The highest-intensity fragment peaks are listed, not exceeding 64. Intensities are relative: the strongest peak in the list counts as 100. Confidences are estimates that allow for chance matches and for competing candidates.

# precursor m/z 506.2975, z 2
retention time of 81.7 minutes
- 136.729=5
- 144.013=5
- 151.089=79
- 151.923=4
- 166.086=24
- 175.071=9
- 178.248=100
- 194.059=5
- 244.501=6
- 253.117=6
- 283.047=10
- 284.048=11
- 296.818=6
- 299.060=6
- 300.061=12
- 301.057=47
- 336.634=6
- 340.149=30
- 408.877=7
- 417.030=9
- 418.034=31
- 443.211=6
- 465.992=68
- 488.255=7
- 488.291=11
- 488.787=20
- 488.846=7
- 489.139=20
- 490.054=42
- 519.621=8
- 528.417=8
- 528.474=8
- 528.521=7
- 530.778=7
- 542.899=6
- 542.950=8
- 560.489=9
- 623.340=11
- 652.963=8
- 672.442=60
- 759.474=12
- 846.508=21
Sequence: KLFLGLSSF
Posterior probability: 0.99
Not ruled out: none
Mods: none
Molecular formula: C50H78N10O12
Backbone bonds with an ion: 4 of 8
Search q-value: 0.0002
Precursor neutral mass: 1010.580 Da
Order not fixed by the main ion series: K1-F3, L4-L6
Interpreted peaks: [(166.086, "y1"), (253.117, "y2"), (340.149, "y3"), (623.340, "y6"), (672.442, "b6"), (759.474, "b7"), (846.508, "b8")]

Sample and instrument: Species: Homo sapiens. Recorded for this sample: material: CD34-enriched hematopoietic progenitor cells from mobilized blood; clinical group: benign (no hematological malignancy); extract: HLA class I peptides (W6/32 immunoaffinity); method: nano-LC-MS/MS, Orbitrap Fusion Lumos, CID, positive. Peptides analyzed as is, no protease digest. Method used for fragmentation: CID.